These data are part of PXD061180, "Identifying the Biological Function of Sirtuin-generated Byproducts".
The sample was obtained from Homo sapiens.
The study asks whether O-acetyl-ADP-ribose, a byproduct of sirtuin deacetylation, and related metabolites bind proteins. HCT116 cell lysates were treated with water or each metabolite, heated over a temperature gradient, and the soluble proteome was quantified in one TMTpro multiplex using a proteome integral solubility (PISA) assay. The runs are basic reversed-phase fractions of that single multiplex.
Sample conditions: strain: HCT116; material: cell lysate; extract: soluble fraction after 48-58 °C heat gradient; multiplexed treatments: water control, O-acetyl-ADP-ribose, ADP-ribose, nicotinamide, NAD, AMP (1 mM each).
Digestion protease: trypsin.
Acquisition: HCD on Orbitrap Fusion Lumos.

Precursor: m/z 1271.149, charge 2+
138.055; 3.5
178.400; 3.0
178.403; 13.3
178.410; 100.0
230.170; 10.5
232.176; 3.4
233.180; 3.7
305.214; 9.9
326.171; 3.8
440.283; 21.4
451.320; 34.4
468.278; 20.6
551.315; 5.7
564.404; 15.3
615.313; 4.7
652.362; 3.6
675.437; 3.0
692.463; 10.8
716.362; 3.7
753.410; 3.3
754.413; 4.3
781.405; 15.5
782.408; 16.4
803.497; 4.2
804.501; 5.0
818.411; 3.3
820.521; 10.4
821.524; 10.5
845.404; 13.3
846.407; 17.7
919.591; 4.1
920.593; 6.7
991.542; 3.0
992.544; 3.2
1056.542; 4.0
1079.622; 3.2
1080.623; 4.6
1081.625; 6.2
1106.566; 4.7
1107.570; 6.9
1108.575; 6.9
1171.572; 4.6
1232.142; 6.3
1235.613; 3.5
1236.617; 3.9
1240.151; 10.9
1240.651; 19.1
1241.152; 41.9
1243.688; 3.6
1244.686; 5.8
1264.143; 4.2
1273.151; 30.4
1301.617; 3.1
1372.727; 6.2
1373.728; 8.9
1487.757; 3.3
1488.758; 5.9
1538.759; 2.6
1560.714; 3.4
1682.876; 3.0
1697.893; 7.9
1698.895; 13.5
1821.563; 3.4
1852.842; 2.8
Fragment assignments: 451.320 -> y1, 564.404 -> y2, 692.463 -> y3, 820.521 -> y4, 919.591 -> y5, 1079.622 -> y6, 468.278 -> b1, 615.313 -> b2, 716.362 -> b3, 845.404 -> b4, 675.437 -> y3-NH3, 803.497 -> y4-NH3, 551.315 -> b2-CH4SO, 652.362 -> b3-CH4SO, 781.405 -> b4-CH4SO, 991.542 -> b6-CH4SO, 1106.566 -> b7-CH4SO, 1235.613 -> b8-CH4SO, 440.283 -> a1, 326.171 -> int PID, 305.214 -> intact tag, 821.524 -> y4 iso1, 992.544 -> b6-CH4SO iso1, 1236.617 -> b8-CH4SO iso1
Sequence: [+304.2071]-YM[+15.9949]TEPIDEYC[+57.0215]VQQLK[+304.2071] 99%
Modifications: a TMTpro tag on the N-terminus, oxidation on M2, carbamidomethylation on C10 and a TMTpro tag on K15
Share of listed intensity explained: 34%
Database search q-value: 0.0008
Residues the ladder does not order: P5-Y9